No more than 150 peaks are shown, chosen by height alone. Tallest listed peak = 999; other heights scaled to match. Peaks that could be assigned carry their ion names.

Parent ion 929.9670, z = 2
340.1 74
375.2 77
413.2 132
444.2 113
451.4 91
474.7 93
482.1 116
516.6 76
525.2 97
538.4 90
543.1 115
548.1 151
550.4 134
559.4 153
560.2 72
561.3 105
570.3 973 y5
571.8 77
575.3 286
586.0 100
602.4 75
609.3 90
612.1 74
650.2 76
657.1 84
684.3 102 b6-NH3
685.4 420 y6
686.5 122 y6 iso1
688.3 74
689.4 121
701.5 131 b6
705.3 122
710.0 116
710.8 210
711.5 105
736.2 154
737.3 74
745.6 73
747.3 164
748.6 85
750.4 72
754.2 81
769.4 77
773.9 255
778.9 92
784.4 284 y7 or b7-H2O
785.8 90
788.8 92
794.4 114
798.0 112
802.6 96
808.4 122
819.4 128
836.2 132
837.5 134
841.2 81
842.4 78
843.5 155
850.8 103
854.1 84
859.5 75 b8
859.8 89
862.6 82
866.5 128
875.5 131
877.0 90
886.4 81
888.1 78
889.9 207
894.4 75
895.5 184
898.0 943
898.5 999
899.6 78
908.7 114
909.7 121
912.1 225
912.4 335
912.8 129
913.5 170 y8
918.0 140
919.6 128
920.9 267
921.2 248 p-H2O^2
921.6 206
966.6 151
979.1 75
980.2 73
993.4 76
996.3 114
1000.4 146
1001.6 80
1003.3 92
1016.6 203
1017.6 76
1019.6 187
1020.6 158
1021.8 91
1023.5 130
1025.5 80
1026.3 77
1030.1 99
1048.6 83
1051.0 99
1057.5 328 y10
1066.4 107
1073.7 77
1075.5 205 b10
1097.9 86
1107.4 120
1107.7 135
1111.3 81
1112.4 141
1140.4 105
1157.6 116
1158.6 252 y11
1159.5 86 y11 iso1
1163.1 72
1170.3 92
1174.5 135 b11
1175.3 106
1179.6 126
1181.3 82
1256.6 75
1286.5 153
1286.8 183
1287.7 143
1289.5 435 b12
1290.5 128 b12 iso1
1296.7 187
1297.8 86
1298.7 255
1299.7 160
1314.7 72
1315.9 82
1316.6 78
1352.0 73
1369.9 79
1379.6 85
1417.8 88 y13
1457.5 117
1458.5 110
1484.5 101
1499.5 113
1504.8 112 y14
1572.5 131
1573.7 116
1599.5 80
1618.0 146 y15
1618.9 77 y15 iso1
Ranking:
1. IQLSMQTGSEVDPAQVR [near certain, 99%]
Matched intensity: 21% | Cleavages seen: 10 of 16 | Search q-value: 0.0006 | Protein's organism: Prymnesium parvum

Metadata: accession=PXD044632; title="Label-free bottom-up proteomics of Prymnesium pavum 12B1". The sample was prepared from Prymnesium parvum. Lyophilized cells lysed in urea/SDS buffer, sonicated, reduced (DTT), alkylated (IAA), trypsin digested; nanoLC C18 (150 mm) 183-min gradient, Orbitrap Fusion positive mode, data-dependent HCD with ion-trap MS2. Sample conditions: strain: 12B1; material: lyophilized cell pellet; extract: tryptic peptides (urea/SDS lysate). Digest: trypsin. Setup: Orbitrap Fusion, CID. Fragment m/z values are accurate only to about 0.5.